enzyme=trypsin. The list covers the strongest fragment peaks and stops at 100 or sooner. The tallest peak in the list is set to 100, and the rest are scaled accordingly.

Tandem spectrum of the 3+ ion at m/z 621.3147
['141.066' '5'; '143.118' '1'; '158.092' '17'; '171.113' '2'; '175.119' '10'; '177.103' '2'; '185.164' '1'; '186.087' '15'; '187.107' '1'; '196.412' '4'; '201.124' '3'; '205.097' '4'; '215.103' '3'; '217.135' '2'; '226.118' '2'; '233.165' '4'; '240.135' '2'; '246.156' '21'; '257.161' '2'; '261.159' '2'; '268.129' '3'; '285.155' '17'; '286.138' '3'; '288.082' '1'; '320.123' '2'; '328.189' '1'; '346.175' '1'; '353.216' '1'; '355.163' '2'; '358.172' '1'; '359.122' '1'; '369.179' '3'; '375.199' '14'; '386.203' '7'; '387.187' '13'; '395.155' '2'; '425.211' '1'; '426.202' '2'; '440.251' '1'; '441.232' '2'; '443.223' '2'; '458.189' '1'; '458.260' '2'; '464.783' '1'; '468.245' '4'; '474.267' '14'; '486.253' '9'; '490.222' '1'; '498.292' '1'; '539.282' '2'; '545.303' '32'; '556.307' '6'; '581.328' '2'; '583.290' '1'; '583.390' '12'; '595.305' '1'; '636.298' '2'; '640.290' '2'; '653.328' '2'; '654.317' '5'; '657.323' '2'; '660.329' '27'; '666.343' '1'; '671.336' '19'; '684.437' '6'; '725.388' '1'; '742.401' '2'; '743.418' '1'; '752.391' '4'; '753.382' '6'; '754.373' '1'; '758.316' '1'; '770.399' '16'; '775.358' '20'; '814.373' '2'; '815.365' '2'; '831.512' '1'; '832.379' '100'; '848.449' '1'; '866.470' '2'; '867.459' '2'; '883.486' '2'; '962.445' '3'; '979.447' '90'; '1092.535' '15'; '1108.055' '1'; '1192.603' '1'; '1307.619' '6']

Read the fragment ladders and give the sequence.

The neutral mass of the precursor (m/z 621.3147, 3+) is 1860.922 Da.

y ladder (C-terminus first), start = water + proton (19.018):
y1 175.119: +156.101 = R
y2 246.156: +71.037 = A
y3 375.199: +129.043 = E
y4 474.267: +99.068 = V
y5 545.303: +71.036 = A
y6 660.329: +115.026 = D
y7 775.358: +115.029 = D
y8 832.379: +57.021 = G
y9 979.447: +147.068 = F
y10 1092.535: +113.088 = L/I
Gap from the last y ion to MH+: 769.39 = an open gap

b-ion ladder, read starting at the N-terminus, from a single proton (1.007):
b2 186.087: +185.080 = a gap, perhaps A + N, or G + Q
b3 285.155: +99.068 = V
b4 386.203: +101.048 = T
b5 443.223: +57.020 = G
b6 556.307: +113.084 = L/I
b7 671.336: +115.029 = D
b8 770.399: +99.063 = V
b9 883.486: +113.087 = L/I

Combined: {185.080}VTGLDVLFGDDAVEAR. These steps give only the mass of each gap. Any L could be I.

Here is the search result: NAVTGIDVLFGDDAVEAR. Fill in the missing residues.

NA accounts for the 185.080 gap (calc. 185.080).
Peptide mass: 1860.922 Da (calculated).

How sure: confident
Annotated peaks:
143.118,internal-AV-CO
158.092,a2
171.113,internal-AV
175.119,y1
177.103,internal-FG-CO
186.087,b2
187.107,internal-DV-CO
201.124,internal-VT
205.097,internal-FG
215.103,internal-DV
233.165,internal-LF-CO
246.156,y2
257.161,a3
261.159,internal-LF
268.129,b3-NH3
285.155,b3
286.138,internal-GID
288.082,internal-GDD
320.123,internal-FGD
328.189,internal-IDV
358.172,y3-NH3
359.122,internal-GDDA
369.179,b4-NH3
375.199,y3
386.203,b4
387.187,internal-TGID
425.211,b5-H2O
426.202,b5-NH3
443.223,b5
474.267,y4
490.222,y9²⁺
539.282,b6-NH3
545.303,y5
556.307,b6
653.328,b7-H2O
660.329,y6
671.336,b7
752.391,b8-H2O
753.382,b8-NH3
770.399,b8
775.358,y7
814.373,y8-H2O
832.379,y8
883.486,b9
979.447,y9
1092.535,y10